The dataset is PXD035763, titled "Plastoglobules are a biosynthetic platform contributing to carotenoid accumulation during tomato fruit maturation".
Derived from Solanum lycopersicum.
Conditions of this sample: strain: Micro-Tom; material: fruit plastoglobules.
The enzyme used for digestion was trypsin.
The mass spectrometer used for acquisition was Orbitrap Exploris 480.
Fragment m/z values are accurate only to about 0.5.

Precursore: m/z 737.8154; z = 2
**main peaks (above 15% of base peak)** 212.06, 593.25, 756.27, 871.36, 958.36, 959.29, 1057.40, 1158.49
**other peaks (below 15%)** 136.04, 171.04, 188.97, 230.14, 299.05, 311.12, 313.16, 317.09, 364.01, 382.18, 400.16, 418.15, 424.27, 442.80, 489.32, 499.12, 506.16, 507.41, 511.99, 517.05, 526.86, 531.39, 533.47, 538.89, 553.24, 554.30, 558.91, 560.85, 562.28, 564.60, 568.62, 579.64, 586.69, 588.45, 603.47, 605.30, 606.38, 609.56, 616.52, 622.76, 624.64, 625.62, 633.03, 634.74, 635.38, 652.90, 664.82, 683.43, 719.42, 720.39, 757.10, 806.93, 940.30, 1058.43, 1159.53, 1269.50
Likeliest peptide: STQTVSDYSC[Carbamidomethyl]NGR
Certainty: near certain, 99%
Modifications: carbamidomethylation on C10
Molecular formula: C57H91N19O25S
Calculated mass: 1473.6154 Da
Explained intensity: 59%
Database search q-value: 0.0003
Protein match: DUF7906 domain-containing protein (LOC101259498, A0A3Q7F8U8)
Residues: 461-473
Assignments:
y_4 506.16
y_5 593.25
y_6 756.27
y_7 871.36
y_8 958.36
y_9 1057.40
y_10 1158.49
b_2 188.97
b_3 317.09
b_4 418.15
b_7 719.42
y_8-H2O 940.30
y_11-NH3 1269.50
y_11-H2O++ 634.74
b_2-H2O 171.04
b_3-H2O 299.05
b_4-H2O 400.16
a_5 489.32
immonium Y 136.04
y_6 isotope 757.10
y_8 isotope 959.29
y_9 isotope 1058.43
y_10 isotope 1159.53